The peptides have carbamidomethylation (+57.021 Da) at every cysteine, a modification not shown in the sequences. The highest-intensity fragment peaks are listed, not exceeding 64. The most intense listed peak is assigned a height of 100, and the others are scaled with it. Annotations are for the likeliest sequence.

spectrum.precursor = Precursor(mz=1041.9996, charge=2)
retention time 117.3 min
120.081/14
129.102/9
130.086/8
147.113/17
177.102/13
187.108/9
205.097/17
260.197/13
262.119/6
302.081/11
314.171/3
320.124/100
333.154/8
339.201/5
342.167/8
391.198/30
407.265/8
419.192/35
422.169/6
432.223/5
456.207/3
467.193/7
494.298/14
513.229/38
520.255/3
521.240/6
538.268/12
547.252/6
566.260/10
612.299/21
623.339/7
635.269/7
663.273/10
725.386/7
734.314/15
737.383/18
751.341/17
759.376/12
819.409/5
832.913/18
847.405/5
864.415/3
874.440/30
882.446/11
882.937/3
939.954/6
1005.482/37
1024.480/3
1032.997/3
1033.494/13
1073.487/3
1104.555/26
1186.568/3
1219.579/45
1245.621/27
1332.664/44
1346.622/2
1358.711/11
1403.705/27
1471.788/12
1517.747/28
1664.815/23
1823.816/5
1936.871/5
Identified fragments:
120.081 → immonium F
129.102 → y1-H2O
130.086 → y1-NH3
147.113 → y1
177.102 → a2
205.097 → b2
260.197 → y2
262.119 → internal FN
320.124 → b3
333.154 → internal FNA
391.198 → a4
407.265 → y3
419.192 → b4
432.223 → internal VFNA
494.298 → y4
538.268 → a5
566.260 → b5
623.339 → y5
663.273 → b6-NH3
734.314 → b7-NH3
737.383 → y6
751.341 → b7
759.376 → y13^2+
832.913 → y14^2+
847.405 → b8-NH3
864.415 → b8
874.440 → y7
882.446 → y15^2+
939.954 → y16^2+
1005.482 → y8
1032.997 → p-H2O^2+
1033.494 → p-NH3^2+
1104.555 → y9
1219.579 → y10
1332.664 → y11
1346.622 → b12
1403.705 → y12
1517.747 → y13
1664.815 → y14
1823.816 → b16
1936.871 → b17
Assignment: GFDVFNALDVMHNESFLK
Confidence in the match: high
PTMs: none
Chemical formula: C95H139N23O28S
Precursor error: -1.6 ppm
Share of listed intensity explained: 78%
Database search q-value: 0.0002
Protein: Glycylpeptide N-tetradecanoyltransferase 1 (NMT1, Q9LTR9)
Protein positions: 383-400
Protein's organism: Arabidopsis thaliana
Precursor neutral mass: 2081.985 Da
Order taken from the database: G1-F2

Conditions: In terms of species, the sample is from Arabidopsis thaliana. Sample details: strain: Columbia-0; genotype: wild type. The digesting enzyme was trypsin. Mass spectrometer Q Exactive HF, fragmentation HCD.